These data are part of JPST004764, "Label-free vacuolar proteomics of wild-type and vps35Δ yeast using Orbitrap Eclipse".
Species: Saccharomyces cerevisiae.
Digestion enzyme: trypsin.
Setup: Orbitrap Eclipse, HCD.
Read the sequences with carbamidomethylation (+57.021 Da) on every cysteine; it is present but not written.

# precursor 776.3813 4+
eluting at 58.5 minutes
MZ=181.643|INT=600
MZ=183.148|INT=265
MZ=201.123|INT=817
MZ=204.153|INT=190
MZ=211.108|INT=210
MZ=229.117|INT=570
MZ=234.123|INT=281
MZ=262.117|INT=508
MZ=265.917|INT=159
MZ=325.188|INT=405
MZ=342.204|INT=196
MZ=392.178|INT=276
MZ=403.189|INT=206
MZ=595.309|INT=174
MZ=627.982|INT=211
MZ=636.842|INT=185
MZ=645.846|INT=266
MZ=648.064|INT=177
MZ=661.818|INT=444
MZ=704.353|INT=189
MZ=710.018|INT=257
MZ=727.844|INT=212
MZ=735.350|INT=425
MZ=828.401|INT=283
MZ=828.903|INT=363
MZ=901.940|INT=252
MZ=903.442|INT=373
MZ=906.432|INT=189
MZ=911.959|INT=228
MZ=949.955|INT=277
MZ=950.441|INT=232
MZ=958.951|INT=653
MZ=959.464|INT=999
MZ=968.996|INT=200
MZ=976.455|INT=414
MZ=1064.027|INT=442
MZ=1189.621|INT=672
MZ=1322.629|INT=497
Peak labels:
y9+: 903.442
y13+: 1322.629
y13++: 661.818
y14++: 735.350
y16++: 828.401
y17++: 901.940
y18++: 958.951
y20++: 1064.027
b2+: 229.117
b3+: 342.204
b8+: 976.455
y18-H2O++: 949.955
y18-NH3++: 950.441
b2-H2O+: 211.108
a2+: 201.123
int(NF-CO): 234.123
int(NF): 262.117
int(NPI): 325.188
int(LYD): 392.178
y16++ M+1: 828.903
Candidate: EVLYDLENPINFSVFPGHQGGPHNHTIA (prob. 90%)
Calculated mass: 3101.4995 Da
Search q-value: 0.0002
Neutral mass: 3101.496 Da